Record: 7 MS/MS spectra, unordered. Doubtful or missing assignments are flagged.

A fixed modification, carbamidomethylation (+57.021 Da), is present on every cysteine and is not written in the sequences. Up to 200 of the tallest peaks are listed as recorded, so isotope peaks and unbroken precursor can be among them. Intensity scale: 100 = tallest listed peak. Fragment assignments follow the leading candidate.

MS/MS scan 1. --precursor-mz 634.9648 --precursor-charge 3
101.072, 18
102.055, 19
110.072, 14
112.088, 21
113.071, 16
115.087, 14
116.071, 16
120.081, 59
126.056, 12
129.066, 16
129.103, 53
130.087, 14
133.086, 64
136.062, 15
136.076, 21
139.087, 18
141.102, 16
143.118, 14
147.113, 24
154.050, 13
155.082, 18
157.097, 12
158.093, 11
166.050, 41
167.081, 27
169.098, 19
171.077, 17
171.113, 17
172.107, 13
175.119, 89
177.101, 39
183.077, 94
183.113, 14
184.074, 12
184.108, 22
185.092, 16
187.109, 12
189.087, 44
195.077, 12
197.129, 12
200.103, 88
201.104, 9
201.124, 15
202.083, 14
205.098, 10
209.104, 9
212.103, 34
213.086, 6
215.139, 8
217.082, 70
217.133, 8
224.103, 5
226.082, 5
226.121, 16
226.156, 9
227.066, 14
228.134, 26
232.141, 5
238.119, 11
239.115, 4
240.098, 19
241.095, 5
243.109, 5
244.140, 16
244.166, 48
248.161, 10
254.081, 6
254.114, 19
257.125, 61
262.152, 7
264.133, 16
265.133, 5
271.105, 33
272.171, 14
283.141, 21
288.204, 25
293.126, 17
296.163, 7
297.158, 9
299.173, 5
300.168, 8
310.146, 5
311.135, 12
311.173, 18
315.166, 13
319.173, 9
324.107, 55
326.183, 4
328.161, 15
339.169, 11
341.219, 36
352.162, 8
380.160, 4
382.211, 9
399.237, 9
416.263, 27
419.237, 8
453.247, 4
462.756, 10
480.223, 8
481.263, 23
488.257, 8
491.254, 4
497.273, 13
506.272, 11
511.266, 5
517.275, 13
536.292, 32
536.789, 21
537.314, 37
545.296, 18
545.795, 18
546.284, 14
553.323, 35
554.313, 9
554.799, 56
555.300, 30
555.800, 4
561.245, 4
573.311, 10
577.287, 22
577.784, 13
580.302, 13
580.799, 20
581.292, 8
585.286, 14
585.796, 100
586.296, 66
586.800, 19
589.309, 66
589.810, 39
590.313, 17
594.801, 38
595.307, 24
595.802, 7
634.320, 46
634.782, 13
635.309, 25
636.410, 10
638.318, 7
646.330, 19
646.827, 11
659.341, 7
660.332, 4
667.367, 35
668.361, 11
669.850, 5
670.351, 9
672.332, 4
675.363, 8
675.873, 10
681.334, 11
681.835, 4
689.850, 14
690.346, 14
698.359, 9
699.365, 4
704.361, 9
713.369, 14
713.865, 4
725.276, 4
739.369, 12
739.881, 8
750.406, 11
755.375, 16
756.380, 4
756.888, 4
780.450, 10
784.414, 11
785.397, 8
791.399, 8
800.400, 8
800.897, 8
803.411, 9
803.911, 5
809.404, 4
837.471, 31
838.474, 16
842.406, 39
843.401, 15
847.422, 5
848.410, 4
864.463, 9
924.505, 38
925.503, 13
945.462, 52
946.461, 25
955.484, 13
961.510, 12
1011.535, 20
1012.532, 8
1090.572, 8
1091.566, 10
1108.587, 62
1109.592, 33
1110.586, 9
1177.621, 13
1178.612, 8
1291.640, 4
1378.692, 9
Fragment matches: {"183.077": "b2-NH3", "175.119": "y1", "200.103": "b2", "589.309": "y11-H3PO4++", "1108.587": "y10", "257.125": "b3", "554.799": "y10++", "589.810": "y11-H3PO4++ M+1", "924.505": "y8", "667.367": "y5", "553.323": "y4", "1109.592": "y10 M+1", "536.292": "y4-NH3", "837.471": "y7", "555.300": "y10++ M+1", "416.263": "y3", "228.134": "internal GAV", "288.204": "y2", "112.088": "immonium R-NH3", "1011.535": "y9", "240.098": "b3-NH3", "646.330": "y12-H3PO4++", "101.072": "immonium Q", "545.795": "y10-H2O++", "590.313": "y11-H3PO4++ M+2", "838.474": "y7 M+1", "328.161": "b4", "110.072": "immonium H", "690.346": "y13-H3PO4++ M+1", "546.284": "y10-NH3++", "689.850": "y13-H3PO4++", "1177.621": "y11-H3PO4", "172.107": "a2", "315.166": "internal GAVS", "925.503": "y8 M+1", "311.135": "b4-NH3", "646.827": "y12-H3PO4++ M+1", "506.272": "y9++", "158.093": "y1-NH3", "462.756": "y8++", "780.450": "y6", "1091.566": "y10-NH3", "1110.586": "y10 M+2", "803.411": "y16-H3PO4++", "399.237": "y3-NH3", "382.211": "y6-NH3++", "1378.692": "y13-H3PO4", "201.104": "b2 M+1", "1012.532": "y9 M+1", "300.168": "a4", "1090.572": "y10-H2O", "419.237": "y7++", "803.911": "y16-H3PO4++ M+1", "239.115": "b3-H2O", "555.800": "y10++ M+2"}
Proposed peptides:
* AQGAVSNS(+79.97)PSSGLNHQLR 99%
Monoisotopic mass: 1901.8745 Da
Organism: Neurospora crassa

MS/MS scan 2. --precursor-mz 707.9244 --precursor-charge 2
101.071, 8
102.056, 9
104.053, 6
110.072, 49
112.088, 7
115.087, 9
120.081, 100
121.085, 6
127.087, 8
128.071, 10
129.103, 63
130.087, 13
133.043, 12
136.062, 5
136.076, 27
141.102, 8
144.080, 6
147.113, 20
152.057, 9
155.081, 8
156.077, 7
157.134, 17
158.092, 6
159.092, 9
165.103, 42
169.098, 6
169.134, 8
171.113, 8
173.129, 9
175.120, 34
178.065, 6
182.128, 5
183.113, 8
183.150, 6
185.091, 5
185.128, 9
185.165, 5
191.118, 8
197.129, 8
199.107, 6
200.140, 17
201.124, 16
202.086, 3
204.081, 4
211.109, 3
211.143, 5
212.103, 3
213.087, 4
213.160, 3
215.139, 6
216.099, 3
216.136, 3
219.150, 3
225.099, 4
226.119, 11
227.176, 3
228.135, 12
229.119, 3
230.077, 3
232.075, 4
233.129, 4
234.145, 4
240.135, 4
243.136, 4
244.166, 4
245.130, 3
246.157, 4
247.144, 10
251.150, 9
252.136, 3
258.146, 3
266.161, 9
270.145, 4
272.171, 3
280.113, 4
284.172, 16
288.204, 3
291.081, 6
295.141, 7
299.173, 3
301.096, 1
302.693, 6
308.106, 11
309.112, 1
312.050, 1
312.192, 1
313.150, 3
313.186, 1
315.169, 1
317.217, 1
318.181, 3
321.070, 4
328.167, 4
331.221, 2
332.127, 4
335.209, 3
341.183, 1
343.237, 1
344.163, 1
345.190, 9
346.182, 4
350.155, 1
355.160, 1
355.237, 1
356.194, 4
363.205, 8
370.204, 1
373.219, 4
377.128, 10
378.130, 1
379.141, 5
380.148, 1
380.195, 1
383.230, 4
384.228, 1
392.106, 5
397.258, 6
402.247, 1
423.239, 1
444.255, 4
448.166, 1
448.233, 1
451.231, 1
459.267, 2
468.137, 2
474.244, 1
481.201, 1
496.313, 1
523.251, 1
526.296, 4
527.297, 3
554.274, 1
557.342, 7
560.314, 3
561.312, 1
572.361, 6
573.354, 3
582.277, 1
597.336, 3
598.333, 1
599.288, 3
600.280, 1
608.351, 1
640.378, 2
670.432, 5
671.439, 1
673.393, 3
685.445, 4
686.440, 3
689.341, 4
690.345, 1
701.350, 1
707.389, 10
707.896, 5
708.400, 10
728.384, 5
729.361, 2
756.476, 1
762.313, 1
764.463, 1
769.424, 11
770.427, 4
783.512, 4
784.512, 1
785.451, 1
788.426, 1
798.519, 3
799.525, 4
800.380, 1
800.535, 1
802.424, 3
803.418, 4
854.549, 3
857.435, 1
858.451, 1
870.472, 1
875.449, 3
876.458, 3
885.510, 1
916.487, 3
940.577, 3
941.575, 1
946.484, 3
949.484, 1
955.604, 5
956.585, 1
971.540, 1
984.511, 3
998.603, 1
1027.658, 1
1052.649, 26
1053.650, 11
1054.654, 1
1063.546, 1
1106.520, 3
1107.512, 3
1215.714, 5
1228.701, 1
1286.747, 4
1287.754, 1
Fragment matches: {"175.120": "y1", "136.076": "immonium Y", "1052.649": "y10", "200.140": "b2", "1053.650": "y10 M+1", "345.190": "b3-H2O", "363.205": "b3", "183.113": "b2-NH3", "557.342": "y5", "112.088": "immonium R-NH3", "158.092": "y1-NH3", "182.128": "b2-H2O", "670.432": "y6", "1215.714": "y11", "955.604": "y9", "346.182": "b3-NH3", "783.512": "y7", "444.255": "y4", "1286.747": "y12", "373.219": "y3", "356.194": "y3-NH3", "854.549": "y8", "335.209": "a3", "1054.654": "y10 M+2", "784.512": "y7 M+1", "1287.754": "y12 M+1", "671.439": "y6 M+1", "608.351": "y11++"}
Proposed peptides:
* KAYPTALILAPTR 99%
Monoisotopic mass: 1413.8344 Da
Organism: Neurospora crassa

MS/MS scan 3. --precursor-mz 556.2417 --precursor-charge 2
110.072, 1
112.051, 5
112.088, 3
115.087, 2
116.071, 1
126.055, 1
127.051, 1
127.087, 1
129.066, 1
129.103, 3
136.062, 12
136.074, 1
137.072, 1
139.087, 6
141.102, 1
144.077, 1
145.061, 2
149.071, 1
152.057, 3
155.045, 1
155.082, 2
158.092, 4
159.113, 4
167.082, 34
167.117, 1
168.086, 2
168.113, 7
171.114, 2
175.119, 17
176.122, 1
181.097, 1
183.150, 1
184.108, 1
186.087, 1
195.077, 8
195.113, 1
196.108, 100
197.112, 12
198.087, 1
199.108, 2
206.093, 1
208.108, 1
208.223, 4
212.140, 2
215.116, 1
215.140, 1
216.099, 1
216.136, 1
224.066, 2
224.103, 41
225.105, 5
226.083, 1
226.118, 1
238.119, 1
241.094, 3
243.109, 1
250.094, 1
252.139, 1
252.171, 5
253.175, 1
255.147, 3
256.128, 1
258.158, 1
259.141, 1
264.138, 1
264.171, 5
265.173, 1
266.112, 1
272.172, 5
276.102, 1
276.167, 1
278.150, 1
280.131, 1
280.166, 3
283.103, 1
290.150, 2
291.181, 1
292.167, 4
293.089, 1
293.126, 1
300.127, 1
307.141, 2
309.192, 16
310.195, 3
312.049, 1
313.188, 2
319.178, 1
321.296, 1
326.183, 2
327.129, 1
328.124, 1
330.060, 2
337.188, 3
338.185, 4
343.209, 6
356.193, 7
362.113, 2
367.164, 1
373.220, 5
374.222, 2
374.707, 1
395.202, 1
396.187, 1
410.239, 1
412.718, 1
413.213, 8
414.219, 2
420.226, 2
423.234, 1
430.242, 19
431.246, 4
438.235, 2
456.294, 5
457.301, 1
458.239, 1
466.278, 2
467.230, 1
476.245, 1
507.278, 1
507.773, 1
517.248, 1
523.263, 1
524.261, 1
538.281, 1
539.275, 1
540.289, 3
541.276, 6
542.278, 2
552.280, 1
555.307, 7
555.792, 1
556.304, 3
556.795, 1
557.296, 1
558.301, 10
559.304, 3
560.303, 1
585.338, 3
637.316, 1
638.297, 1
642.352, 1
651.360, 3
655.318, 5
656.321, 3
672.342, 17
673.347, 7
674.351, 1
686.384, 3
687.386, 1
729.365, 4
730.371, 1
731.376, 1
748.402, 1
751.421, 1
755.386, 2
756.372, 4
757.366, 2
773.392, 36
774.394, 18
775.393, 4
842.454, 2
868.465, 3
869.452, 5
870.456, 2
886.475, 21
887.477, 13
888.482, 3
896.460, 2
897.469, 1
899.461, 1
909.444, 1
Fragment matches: {"175.119": "y1", "343.209": "y3", "272.172": "y2", "456.294": "y4", "158.092": "y1-NH3", "112.088": "immonium R-NH3", "255.147": "y2-NH3", "241.094": "b3-H2O", "585.338": "y5", "686.384": "y6", "326.183": "y3-NH3", "457.301": "y4 M+1", "144.077": "a2", "899.461": "y9-H3PO4", "176.122": "y1 M+1", "687.386": "y6 M+1", "155.045": "b2-NH3", "328.124": "b4-H3PO4"}
Proposed peptides:
* NGSS(+79.97)TEIAPR 45%
* NGS(+79.97)STEIAPR 45%
Organism: Neurospora crassa

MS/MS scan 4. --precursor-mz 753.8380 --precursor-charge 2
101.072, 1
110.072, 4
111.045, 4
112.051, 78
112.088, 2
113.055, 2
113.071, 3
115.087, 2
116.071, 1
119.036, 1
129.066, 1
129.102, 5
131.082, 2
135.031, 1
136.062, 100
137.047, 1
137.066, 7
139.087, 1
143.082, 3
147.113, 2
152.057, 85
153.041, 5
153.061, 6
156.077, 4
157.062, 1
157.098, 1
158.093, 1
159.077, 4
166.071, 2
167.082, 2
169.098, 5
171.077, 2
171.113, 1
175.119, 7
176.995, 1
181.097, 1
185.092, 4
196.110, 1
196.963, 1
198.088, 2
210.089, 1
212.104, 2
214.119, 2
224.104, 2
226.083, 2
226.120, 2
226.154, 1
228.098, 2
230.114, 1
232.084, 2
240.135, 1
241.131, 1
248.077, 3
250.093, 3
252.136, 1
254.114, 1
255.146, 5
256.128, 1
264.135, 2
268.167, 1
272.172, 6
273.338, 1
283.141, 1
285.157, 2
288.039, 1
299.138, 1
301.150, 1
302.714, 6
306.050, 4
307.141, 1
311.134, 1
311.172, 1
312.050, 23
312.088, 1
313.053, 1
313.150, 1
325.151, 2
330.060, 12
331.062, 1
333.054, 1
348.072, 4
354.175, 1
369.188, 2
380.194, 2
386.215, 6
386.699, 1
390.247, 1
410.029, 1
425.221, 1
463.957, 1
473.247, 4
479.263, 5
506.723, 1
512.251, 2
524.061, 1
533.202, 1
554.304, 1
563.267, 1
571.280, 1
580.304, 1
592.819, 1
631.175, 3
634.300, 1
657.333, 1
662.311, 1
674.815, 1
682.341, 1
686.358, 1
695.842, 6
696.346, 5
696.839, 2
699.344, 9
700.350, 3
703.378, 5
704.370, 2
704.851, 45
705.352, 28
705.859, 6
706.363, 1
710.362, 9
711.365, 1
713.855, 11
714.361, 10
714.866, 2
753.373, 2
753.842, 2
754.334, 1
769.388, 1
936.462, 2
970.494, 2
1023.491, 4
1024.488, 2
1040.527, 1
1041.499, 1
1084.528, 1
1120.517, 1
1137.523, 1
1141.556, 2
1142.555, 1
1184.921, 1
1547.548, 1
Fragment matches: {"704.851": "prec-H3PO4++", "705.352": "prec-H3PO4++ M+1", "710.362": "b8-H3PO4", "699.344": "y6", "175.119": "y1", "272.172": "y2", "386.215": "b4", "705.859": "prec-H3PO4++ M+2", "255.146": "y2-NH3", "1023.491": "b11-H3PO4", "473.247": "y4", "700.350": "y6 M+1", "212.104": "b3-H2O", "1024.488": "b11-H3PO4 M+1", "936.462": "b10-H3PO4", "512.251": "b11-H3PO4++", "112.088": "immonium R-NH3", "369.188": "b4-NH3", "753.842": "prec++", "706.363": "prec-H3PO4++ M+3", "1137.523": "b12-H3PO4", "129.066": "b2", "230.114": "b3", "711.365": "b8-H3PO4 M+1", "101.072": "a2", "158.093": "y1-NH3"}
Proposed peptides:
* GATRPSAS(+79.97)PESNPR 85%
* GATRPS(+79.97)ASPESNPR 15%
Monoisotopic mass: 1505.6624 Da
Organism: Neurospora crassa

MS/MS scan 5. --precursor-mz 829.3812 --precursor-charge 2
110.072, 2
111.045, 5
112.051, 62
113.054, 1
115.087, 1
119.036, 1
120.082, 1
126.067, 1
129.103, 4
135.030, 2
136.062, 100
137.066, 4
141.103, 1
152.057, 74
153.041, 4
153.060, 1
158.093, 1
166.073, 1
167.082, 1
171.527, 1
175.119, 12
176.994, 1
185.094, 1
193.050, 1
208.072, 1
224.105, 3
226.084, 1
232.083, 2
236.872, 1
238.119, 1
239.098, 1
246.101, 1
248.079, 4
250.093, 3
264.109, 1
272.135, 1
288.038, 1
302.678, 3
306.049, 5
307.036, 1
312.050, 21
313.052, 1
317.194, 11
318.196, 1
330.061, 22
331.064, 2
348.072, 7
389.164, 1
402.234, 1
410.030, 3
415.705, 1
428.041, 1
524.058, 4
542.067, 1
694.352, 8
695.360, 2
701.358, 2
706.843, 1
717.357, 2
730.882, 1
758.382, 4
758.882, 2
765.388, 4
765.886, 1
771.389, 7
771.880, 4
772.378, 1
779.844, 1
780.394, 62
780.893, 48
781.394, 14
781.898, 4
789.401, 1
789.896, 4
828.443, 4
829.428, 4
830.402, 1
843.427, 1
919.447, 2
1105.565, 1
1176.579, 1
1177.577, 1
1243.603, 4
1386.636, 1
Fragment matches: {"780.394": "prec-H3PO4++", "780.893": "prec-H3PO4++ M+1", "781.394": "prec-H3PO4++ M+2", "175.119": "y1", "317.194": "y3", "781.898": "prec-H3PO4++ M+3", "1243.603": "b13-H3PO4", "919.447": "y9", "717.357": "y7", "701.358": "y14-H3PO4++", "1177.577": "y12 M+1", "1176.579": "y12", "1105.565": "y11", "158.093": "y1-NH3", "318.196": "y3 M+1", "843.427": "b9-H3PO4"}
Proposed peptides:
* SAS(+79.97)RASVTTPTSDAAR 55%
* S(+79.97)ASRASVTTPTSDAAR 30%
* none of these 15%
Organism: Neurospora crassa

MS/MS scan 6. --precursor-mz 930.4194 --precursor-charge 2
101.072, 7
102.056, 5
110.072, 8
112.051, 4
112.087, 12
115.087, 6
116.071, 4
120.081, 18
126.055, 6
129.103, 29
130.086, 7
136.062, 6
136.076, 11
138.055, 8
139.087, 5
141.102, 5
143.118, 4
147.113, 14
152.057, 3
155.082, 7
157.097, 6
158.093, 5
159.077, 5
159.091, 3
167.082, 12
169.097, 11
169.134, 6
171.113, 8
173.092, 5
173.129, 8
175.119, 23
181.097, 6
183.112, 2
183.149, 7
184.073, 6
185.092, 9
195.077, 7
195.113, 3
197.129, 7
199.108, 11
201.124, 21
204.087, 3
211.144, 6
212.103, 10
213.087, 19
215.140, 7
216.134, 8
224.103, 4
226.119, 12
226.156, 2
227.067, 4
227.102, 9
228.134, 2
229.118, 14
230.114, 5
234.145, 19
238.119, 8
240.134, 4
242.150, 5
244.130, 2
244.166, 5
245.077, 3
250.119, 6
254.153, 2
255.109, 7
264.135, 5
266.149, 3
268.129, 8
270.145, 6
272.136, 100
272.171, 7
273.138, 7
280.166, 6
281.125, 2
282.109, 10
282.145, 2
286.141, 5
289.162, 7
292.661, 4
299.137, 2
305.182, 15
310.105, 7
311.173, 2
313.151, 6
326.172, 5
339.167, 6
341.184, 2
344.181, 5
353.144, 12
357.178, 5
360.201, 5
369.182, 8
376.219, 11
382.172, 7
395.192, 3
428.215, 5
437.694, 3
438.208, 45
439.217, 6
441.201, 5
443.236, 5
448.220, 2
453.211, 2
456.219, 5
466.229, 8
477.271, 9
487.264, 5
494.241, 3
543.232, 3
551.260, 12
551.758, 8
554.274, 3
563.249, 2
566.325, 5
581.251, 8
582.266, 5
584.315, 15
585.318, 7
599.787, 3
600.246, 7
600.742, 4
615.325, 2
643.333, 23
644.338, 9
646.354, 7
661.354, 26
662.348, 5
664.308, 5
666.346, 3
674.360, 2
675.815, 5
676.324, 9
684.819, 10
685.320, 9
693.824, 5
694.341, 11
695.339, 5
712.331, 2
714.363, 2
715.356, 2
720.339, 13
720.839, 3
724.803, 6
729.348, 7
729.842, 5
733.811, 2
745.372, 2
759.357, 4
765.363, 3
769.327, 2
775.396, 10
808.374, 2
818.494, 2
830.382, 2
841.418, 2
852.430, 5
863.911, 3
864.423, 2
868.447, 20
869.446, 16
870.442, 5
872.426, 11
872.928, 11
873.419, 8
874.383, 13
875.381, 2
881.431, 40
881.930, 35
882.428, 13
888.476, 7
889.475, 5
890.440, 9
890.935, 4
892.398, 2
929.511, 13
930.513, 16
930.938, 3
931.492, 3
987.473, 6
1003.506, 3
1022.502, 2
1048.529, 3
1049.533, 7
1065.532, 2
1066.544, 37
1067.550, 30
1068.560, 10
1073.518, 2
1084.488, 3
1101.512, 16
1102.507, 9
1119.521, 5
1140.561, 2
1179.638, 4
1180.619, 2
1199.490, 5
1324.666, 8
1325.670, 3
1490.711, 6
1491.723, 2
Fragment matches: {"272.136": "b2", "438.208": "b4-H3PO4", "881.431": "prec-H3PO4++", "881.930": "prec-H3PO4++ M+1", "129.103": "y1-H2O", "661.354": "y7", "234.145": "y2", "1101.512": "b10-H3PO4", "305.182": "y3", "147.113": "y1", "882.428": "prec-H3PO4++ M+2", "874.383": "b8-H3PO4", "551.260": "b10-H3PO4++", "112.087": "immonium R-NH3", "226.119": "internal TAA-H2O", "376.219": "y4", "775.396": "y8", "212.103": "internal AAS-H2O", "1102.507": "b10-H3PO4 M+1", "477.271": "y5", "110.072": "immonium H", "268.129": "internal PST-H2O", "551.758": "b10-H3PO4++ M+1", "216.134": "y2-H2O", "600.246": "b10++", "273.138": "b2 M+1", "729.348": "b14-H3PO4++", "255.109": "b2-NH3", "888.476": "y9", "130.086": "y1-NH3", "987.473": "b9-H3PO4", "1490.711": "y15-H3PO4", "428.215": "internal PSTAA", "1199.490": "b10", "286.141": "internal PST", "889.475": "y9 M+1", "230.114": "internal AAS", "664.308": "internal PSHDIN", "357.178": "internal PSTA", "693.824": "b13-H3PO4++", "759.357": "b7-H3PO4", "600.742": "b10++ M+1", "599.787": "b11-H3PO4++", "437.694": "b8-H3PO4++", "494.241": "b9-H3PO4++", "1003.506": "y10", "244.130": "internal TAA", "875.381": "b8-H3PO4 M+1", "453.211": "internal SHDI", "733.811": "b13-H2O++", "1140.561": "y11", "769.327": "b14-H2O++", "281.125": "internal NPS-H2O", "1491.723": "y15-H3PO4 M+1", "299.137": "internal NPS", "808.374": "b16-H3PO4++"}
Proposed peptides:
* RDPS(+79.97)PSHDINPSTAASK 95%
Monoisotopic mass: 1858.8211 Da
Organism: Neurospora crassa

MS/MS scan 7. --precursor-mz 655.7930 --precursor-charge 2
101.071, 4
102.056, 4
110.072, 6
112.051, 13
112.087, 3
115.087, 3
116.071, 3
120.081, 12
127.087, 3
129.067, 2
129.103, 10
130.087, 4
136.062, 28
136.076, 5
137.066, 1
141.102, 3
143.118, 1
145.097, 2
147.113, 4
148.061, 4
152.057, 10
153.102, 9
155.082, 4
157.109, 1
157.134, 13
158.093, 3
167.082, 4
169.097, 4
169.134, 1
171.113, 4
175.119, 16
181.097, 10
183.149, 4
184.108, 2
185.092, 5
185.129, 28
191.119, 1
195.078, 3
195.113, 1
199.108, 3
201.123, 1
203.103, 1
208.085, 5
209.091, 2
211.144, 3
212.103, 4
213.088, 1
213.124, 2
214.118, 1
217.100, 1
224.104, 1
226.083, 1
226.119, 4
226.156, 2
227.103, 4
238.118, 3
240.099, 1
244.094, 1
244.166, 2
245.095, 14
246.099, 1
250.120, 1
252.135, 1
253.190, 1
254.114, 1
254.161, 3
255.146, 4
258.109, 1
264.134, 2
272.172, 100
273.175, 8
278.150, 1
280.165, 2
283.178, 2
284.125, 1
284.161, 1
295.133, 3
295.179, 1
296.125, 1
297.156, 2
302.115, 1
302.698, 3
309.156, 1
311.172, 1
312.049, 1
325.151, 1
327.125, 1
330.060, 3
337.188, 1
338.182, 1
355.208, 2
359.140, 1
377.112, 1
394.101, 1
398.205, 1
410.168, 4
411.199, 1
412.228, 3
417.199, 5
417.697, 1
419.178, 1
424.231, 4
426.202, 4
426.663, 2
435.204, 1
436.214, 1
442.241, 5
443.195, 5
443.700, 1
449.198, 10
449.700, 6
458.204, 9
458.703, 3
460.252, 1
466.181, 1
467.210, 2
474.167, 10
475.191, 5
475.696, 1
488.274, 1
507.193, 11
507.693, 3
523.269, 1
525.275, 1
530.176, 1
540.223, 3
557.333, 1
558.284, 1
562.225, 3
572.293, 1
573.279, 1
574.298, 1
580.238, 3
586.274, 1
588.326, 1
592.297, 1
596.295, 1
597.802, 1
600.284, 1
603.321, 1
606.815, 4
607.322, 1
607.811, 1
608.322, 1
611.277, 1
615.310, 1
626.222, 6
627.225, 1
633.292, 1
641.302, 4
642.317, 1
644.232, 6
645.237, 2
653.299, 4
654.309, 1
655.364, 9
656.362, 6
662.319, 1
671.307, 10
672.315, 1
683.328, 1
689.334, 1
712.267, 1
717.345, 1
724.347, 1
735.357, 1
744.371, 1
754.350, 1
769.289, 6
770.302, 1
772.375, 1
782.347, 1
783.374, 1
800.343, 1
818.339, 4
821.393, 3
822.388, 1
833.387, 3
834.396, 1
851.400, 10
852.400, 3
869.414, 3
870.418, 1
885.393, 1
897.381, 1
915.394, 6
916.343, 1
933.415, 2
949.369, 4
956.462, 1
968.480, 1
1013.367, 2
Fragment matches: {"272.172": "y2", "185.129": "b2", "175.119": "y1", "157.134": "a2", "507.193": "y9++", "671.307": "y7-H3PO4", "474.167": "internal PM(+15.99)GGD", "458.204": "y9-H3PO4++", "273.175": "y2 M+1", "769.289": "y7", "915.394": "y9-H3PO4", "442.241": "y4-H3PO4", "475.191": "y9-CH4SO++", "255.146": "y2-NH3", "507.693": "y9++ M+1", "254.161": "y2-H2O", "540.223": "y4", "112.087": "immonium R-NH3", "458.703": "y9-H3PO4++ M+1", "158.093": "y1-NH3", "355.208": "y3-H3PO4", "672.315": "y7-H3PO4 M+1", "157.109": "y1-H2O", "475.696": "y9-CH4SO++ M+1", "359.140": "internal PM(+15.99)GG", "377.112": "internal M(+15.99)GGD", "712.267": "y6", "302.115": "internal PM(+15.99)G"}
Proposed peptides:
* LAIPM(+15.99)GGDST(+79.97)PR 95%
Monoisotopic mass: 1309.5738 Da
Organism: Neurospora crassa

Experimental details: The material is from Neurospora crassa. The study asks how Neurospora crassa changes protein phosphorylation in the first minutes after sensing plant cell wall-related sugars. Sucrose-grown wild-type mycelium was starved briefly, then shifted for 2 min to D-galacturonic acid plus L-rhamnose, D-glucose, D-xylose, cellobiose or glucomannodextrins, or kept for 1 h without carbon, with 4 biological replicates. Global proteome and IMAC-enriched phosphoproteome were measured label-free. Proteins were digested with trypsin. MS used: Q Exactive.